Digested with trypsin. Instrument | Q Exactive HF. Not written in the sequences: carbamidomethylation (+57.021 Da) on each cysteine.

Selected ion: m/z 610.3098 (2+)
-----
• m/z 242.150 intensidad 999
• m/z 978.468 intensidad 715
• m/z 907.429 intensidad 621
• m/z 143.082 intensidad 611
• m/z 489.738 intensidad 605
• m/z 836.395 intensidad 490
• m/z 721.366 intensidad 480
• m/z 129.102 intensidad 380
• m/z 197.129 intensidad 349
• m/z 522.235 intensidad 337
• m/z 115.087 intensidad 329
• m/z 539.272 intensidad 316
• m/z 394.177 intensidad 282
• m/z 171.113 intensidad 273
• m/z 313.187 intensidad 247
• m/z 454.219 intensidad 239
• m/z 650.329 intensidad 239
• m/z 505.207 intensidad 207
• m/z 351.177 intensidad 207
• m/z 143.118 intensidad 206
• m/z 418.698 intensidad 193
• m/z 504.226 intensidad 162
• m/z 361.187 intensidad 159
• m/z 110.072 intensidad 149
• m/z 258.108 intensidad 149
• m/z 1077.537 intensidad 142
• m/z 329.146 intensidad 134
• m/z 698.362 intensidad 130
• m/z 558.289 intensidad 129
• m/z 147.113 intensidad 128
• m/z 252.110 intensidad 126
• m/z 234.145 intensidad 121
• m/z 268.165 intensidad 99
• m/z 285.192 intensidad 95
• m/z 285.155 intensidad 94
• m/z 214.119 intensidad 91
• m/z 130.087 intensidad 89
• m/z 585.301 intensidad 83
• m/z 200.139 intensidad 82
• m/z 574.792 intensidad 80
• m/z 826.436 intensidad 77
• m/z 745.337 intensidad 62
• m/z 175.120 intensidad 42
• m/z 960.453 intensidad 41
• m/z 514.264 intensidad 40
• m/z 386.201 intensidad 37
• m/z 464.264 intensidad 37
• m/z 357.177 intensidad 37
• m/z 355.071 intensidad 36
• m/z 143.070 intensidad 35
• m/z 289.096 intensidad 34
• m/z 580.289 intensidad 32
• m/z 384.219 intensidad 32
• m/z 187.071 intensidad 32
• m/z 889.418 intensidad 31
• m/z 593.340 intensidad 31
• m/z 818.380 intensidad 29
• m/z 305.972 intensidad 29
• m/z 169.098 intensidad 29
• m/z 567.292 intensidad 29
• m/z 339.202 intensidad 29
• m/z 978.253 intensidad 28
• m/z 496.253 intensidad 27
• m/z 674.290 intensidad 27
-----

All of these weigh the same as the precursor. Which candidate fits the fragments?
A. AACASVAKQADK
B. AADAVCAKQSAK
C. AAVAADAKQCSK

C
The number of matched b and y ions is 5 for A, 7 for B and 20 for C.

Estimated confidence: 0.99
Labelled peaks:
m/z 115.087: a2
m/z 129.102: y1-H2O
m/z 130.087: y1-NH3
m/z 143.082: b2
m/z 143.118: AV-CO internal
m/z 147.113: y1
m/z 171.113: AV internal
m/z 187.071: AD internal
m/z 200.139: AK internal
m/z 234.145: y2
m/z 242.150: b3
m/z 258.108: AAD internal
m/z 285.192: a4
m/z 289.096: QC internal
m/z 313.187: b4
m/z 329.146: AADA internal
m/z 357.177: VAAD internal
m/z 361.187: y6 2+
m/z 386.201: ADAK internal
m/z 394.177: y3
m/z 418.698: y7 2+
m/z 454.219: y8 2+
m/z 489.738: y9 2+
m/z 504.226: y4-H2O
m/z 505.207: y4-NH3
m/z 522.235: y4
m/z 539.272: y10 2+
m/z 574.792: y11 2+
m/z 650.329: y5
m/z 721.366: y6
m/z 818.380: y7-H2O
m/z 826.436: b9
m/z 836.395: y7
m/z 889.418: y8-H2O
m/z 907.429: y8
m/z 960.453: y9-H2O
m/z 978.468: y9
m/z 1077.537: y10